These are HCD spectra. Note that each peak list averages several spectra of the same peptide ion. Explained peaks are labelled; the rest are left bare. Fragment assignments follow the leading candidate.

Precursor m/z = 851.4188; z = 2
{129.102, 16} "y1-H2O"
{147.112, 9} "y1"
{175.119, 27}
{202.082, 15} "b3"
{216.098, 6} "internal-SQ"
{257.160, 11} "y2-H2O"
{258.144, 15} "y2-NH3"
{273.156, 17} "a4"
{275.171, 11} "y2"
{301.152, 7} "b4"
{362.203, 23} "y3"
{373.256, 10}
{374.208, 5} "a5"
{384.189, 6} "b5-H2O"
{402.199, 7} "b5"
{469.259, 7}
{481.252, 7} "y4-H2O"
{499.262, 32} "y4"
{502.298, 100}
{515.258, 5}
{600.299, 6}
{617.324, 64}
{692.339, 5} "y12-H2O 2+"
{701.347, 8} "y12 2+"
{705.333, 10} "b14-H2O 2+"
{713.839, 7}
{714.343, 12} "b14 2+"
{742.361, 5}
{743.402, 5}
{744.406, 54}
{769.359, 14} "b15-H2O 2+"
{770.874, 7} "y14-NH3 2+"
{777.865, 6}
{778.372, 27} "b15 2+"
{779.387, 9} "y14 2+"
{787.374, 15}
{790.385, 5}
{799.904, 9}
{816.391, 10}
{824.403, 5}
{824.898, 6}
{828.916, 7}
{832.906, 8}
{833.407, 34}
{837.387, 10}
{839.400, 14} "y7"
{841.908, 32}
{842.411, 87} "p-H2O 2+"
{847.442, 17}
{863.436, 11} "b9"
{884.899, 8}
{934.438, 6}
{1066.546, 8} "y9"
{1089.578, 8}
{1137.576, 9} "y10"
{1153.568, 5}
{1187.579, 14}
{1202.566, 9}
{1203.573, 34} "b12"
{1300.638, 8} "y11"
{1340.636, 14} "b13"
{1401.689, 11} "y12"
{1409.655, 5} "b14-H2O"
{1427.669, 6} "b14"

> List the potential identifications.
1. SGGVTF(ox)AARPQDHSQK: high